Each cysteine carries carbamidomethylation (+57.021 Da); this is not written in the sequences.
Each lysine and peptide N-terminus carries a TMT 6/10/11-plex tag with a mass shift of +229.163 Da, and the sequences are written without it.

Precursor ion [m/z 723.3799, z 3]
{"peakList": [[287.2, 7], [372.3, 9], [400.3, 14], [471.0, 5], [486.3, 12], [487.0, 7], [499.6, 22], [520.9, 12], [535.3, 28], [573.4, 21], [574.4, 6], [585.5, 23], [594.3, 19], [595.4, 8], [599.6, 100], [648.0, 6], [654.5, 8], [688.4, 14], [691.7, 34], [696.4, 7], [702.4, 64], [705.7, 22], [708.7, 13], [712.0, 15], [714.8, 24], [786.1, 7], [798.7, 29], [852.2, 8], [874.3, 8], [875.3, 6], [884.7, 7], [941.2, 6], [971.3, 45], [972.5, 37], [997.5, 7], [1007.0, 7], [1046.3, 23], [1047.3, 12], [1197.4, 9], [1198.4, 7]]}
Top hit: RGGGATGPGGAEPGEDTALLR
How sure: 0.99
Mods: only the fixed ones
Elemental formula: C87[13C]4H151N28[15N]O32
Theoretical neutral mass: 2167.1184 Da
Precursor mass error: -0.3 ppm
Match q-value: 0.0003
From protein: Histone-lysine N-methyltransferase 2B (KMT2B, Q9UMN6)
Precursor neutral mass: 2167.118 Da
Fragment matches: 287.2: y5^2; 471.0: b9^2; 486.3: y9^2; 499.6: b10^2; 535.3: b11^2; 573.4: y5; 574.4: y5 M+1; 599.6: b12^2; 648.0: b13^2; 688.4: y6; 691.7: y14^2; 786.1: b7; 798.7: b16^2; 874.3: y8; 884.7: b18^2; 941.2: b19^2; 971.3: y9; 1197.4: b12; 1198.4: b12 M+1

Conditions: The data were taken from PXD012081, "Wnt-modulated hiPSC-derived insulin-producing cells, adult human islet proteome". The material is from Homo sapiens. The sample: run type: fraction series; material: hiPSC-derived pancreatic endocrine cells and adult pancreatic islets (mixed in TMT pool); extract: basic pH reversed-phase peptide fraction. The peptides result from digestion with trypsin. Run on Orbitrap Fusion, fragmented with CID. Expect fragment mass errors of up to 0.5 m/z.